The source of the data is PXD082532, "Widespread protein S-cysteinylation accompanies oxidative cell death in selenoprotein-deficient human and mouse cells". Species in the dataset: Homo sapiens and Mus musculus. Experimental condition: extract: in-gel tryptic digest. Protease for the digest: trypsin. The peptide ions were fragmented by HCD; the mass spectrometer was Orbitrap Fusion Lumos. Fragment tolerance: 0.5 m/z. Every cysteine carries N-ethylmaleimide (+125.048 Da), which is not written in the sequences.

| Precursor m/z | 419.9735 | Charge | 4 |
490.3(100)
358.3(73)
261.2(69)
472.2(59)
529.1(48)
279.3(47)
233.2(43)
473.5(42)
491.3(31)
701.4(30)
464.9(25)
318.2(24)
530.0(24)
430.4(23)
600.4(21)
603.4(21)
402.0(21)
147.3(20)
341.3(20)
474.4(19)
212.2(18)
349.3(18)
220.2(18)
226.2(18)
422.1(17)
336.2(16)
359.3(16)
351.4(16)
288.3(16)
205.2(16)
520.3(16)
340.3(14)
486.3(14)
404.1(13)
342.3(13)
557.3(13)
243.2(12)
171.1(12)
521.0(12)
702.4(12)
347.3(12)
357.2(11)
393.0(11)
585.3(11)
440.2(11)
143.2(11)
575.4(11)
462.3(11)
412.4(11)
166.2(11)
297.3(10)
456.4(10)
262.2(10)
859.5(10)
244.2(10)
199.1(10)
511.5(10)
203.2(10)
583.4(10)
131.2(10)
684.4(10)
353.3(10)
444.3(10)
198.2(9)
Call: (+42.01)-VHGPGIQSGTTNKPNK
Reliability: 90%
Next best: none in contention
PTMs: acetylation on the N-terminus
Chemical formula: C71H117N23O24
Calculated mass: 1675.8642 Da
Backbone bonds with an ion: 11 of 15
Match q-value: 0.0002
Observed mass: 1675.865 Da
Peak identities: y1 (147.3); y2 (261.2); y3 (358.3); y4 (486.3); y5 (600.4); y6 (701.4); y6++ (351.4); y8 (859.5); y8++ (430.4); b2 (279.3); b3 (336.2); b5 (490.3); b6 (603.4); y2-H2O (243.2); y3-H2O (340.3); y5-NH3 (583.4); y6-NH3 (684.4); b5-H2O (472.2); a5 (462.3); a6 (575.4); b6-H2O or y11-H2O++ (585.3); y3 isotope (359.3); b5 isotope (491.3); y6 isotope (702.4)